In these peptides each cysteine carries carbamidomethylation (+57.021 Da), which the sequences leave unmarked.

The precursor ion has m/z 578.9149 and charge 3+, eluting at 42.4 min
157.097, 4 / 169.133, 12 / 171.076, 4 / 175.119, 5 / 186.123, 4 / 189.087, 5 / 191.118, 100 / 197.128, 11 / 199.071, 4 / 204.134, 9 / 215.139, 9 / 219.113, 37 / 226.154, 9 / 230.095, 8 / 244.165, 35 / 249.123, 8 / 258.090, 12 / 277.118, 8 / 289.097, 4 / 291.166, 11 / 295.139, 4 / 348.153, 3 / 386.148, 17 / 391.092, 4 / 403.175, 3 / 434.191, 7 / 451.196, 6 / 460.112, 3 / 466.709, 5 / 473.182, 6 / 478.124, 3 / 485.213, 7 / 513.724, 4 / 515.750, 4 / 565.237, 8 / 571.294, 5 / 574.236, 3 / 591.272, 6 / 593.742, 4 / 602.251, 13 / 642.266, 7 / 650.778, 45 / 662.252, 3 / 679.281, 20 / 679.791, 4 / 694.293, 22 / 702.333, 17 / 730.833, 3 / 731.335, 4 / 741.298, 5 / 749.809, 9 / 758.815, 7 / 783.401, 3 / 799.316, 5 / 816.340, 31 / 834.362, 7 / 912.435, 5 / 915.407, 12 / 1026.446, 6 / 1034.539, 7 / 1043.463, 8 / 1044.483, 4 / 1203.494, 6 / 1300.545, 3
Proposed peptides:
* AFESPCQVHNNCSGK (0.99)
Theoretical neutral mass: 1733.7250 Da; Share of listed intensity explained: 69%; Bond coverage: 12 of 14; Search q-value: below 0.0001; Organism: Ruegeria pomeroyi; Neutral mass: 1733.723 Da
Annotated peaks:
157.097, 4 = ? / 169.133, 12 = ? / 171.076, 4 = ? / 175.119, 5 = ? / 186.123, 4 = y2-H2O+ / 189.087, 5 = ? / 191.118, 100 = a2+ / 197.128, 11 = ? / 199.071, 4 = ? / 204.134, 9 = y2+ / 215.139, 9 = ? / 219.113, 37 = b2+ / 226.154, 9 = ? / 230.095, 8 = int(PC-CO) / 244.165, 35 = ? / 249.123, 8 = int(FE-CO) / 258.090, 12 = int(PC) / 277.118, 8 = int(FE) / 289.097, 4 = int(CQ) / 291.166, 11 = y3+ / 295.139, 4 = ? / 348.153, 3 = b3+ / 386.148, 17 = int(PCQ) / 391.092, 4 = ? / 403.175, 3 = ? / 434.191, 7 = ? / 451.196, 6 = y4+ / 460.112, 3 = ? / 466.709, 5 = ? / 473.182, 6 = int(SPCQ) / 478.124, 3 = ? / 485.213, 7 = int(PCQV) / 513.724, 4 = y9-NH3++ / 515.750, 4 = ? / 565.237, 8 = y5+ / 571.294, 5 = ? / 574.236, 3 = ? / 591.272, 6 = ? / 593.742, 4 = y10-NH3++ / 602.251, 13 = y10++ / 642.266, 7 = y11-NH3++ / 650.778, 45 = y11++ / 662.252, 3 = y6-NH3+ / 679.281, 20 = y6+ / 679.791, 4 = ? / 694.293, 22 = y12++ / 702.333, 17 = ? / 730.833, 3 = ? / 731.335, 4 = ? / 741.298, 5 = ? / 749.809, 9 = y13-H2O++ / 758.815, 7 = y13++ / 783.401, 3 = ? / 799.316, 5 = y7-NH3+ / 816.340, 31 = y7+ / 834.362, 7 = ? / 912.435, 5 = ? / 915.407, 12 = y8+ / 1026.446, 6 = y9-NH3+ / 1034.539, 7 = ? / 1043.463, 8 = y9+ / 1044.483, 4 = ? / 1203.494, 6 = y10+ / 1300.545, 3 = y11+
Likely co-fragmented peptide: MDRNGKPVCDDSLPK, 3+, precursor 577.94. Ions: 244.165 y2+ | 403.175 b3+ | 574.236 b5+ | 702.333 b6+ | 834.362 y7+

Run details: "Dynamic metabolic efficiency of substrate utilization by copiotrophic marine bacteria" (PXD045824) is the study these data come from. Species in the dataset: Alteromonas macleodii and Ruegeria pomeroyi DSS-3. Sample conditions: strain: DSS-3; material: cells; medium: acetate. The digesting enzyme was trypsin. The instrument was Orbitrap Fusion.